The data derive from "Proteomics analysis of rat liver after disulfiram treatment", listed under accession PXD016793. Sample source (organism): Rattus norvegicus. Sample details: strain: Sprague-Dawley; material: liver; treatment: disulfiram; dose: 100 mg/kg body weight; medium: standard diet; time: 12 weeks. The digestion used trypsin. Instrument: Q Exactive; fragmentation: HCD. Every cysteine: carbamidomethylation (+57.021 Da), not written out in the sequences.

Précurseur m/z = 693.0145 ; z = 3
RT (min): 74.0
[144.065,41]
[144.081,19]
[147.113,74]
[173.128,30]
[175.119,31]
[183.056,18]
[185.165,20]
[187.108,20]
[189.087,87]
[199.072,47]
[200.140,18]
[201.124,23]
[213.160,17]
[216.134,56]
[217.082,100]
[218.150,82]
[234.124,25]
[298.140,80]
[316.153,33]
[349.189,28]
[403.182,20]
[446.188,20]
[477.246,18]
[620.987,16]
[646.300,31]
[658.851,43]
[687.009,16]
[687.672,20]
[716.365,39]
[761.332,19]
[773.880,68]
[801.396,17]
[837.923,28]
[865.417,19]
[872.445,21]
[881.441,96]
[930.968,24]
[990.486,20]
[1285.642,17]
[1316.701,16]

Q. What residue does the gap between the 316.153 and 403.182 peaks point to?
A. Measured gap 87.029 versus residue mass 87.032: a match to serine (S).

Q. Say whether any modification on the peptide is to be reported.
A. Yes. Modification list: deamidation on N7.

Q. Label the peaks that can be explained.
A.
m/z 147.11: y1
m/z 218.15: y2
m/z 349.19: y3
m/z 477.25: y4
m/z 990.49: y9
m/z 1316.70: y12
m/z 658.85: y12(2+)
m/z 716.37: y13(2+)
m/z 773.88: y14(2+)
m/z 837.92: y15(2+)
m/z 881.44: y16(2+)
m/z 930.97: y17(2+)
m/z 620.99: y17(3+)
m/z 217.08: b2
m/z 316.15: b3
m/z 403.18: b4
m/z 646.30: b6
m/z 761.33: b7
m/z 200.14: y2-18
m/z 201.12: y2-17
m/z 872.45: y16-18(2+)
m/z 199.07: b2-18
m/z 298.14: b3-18
m/z 189.09: a2
m/z 687.01: precursor-18(3+)
m/z 187.11: int VS
m/z 216.13: int SK
m/z 446.19: int SKDN[+0.9840]

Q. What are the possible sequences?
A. DTVSKDN[+0.9840]GIRPSSLEQMAK, confident